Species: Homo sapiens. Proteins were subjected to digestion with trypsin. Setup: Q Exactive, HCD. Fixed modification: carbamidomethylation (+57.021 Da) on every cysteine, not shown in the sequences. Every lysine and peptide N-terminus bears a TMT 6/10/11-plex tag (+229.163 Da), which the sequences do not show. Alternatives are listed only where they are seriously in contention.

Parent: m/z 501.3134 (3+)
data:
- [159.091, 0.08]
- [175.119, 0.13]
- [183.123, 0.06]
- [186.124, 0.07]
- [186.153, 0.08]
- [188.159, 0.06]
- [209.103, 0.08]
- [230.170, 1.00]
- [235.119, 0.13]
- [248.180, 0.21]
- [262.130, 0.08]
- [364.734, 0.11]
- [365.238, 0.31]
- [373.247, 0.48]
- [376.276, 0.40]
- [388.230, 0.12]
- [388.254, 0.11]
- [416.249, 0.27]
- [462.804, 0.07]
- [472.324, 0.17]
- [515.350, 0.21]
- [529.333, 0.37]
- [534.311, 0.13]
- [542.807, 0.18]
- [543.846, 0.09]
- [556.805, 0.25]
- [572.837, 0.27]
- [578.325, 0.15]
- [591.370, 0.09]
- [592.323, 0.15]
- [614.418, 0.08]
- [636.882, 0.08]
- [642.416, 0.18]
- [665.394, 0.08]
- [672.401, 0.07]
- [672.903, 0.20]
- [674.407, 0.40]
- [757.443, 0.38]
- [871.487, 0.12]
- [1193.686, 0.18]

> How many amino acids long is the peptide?
Residue count: 8.

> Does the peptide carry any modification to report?
The answer is no.

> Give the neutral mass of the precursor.
Using (m/z − 1.00728) × 3, the mass is 1500.918 Da.

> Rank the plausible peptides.
WLLDNVRK, near certain

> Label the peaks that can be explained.
Imm-W at 159.091; tag ion at 230.170; y4-NH3++ at 364.734; y4++ at 373.247; y1 at 376.276; a1 at 388.254; b1 at 416.249; y2-NH3 at 515.350; b2 at 529.333; y7++ at 543.846; a3 at 614.418; b3 at 642.416; b4 at 757.443; b5 at 871.487

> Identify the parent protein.
Glycerol kinase 3 (GK3, Q14409), residues 156 to 163 (not unique: other genes encoding it, 1).

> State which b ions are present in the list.
b1, b2, b3, b4 and b5.